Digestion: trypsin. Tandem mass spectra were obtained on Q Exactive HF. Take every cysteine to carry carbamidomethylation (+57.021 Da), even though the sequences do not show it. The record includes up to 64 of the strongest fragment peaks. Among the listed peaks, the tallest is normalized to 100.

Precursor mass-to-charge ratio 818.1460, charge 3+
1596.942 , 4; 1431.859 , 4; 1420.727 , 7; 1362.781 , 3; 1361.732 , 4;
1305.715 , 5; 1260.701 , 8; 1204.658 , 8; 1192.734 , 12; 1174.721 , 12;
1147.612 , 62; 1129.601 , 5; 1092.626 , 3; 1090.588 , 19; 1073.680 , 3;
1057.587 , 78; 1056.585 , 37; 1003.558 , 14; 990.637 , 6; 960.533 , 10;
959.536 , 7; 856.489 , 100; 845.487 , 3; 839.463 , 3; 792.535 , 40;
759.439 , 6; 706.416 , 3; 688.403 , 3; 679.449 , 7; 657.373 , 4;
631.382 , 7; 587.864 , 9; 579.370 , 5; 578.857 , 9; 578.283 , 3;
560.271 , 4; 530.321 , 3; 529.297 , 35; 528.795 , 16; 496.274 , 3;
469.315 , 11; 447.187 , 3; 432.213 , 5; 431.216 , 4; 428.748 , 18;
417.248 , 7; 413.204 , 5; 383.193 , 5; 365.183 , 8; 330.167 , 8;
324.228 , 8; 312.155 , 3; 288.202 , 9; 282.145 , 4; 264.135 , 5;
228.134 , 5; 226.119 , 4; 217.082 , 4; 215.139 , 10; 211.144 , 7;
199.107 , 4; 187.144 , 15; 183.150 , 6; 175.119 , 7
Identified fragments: 175.119 = y1 +R, 288.202 = y2 +L, 417.248 = y3 +E, 631.382 = y5 +TL, 759.439 = y6 +Q, 856.489 = y7 +P, 428.748 = y7++, 1003.558 = y8 +F, 1090.588 = y9 +S, 1147.612 = y10 +G, 1260.701 = y11 +I, 1361.732 = y12 +T, 469.315 = b4, 679.449 = b6 +PL, 792.535 = b7 +L, 990.637 = b9 +PT, 1192.734 = b11 +TT, 1596.942 = b15, 839.463 = y7-NH3, 1129.601 = y10-H2O, 1073.680 = b10-H2O, 1174.721 = b11-H2O, 587.864 = b11-H2O++, 1431.859 = b14-H2O, 183.150 = internal LP-CO, 187.144 = internal TI-CO, 199.107 = internal PT, 211.144 = internal LP, 215.139 = internal TI, 226.119 = internal PQ, 228.134 = internal LN, 324.228 = internal LPL
Assignment: KLNLPLLPTTTIGSFPQTLELR (prob. 0.99)
Chemical formula: C113H190N28O32
Calculated monoisotopic mass: 2451.4101 Da
Precursor error: +2.5 ppm
Explained intensity: 59%
Bonds covered: 15 of 21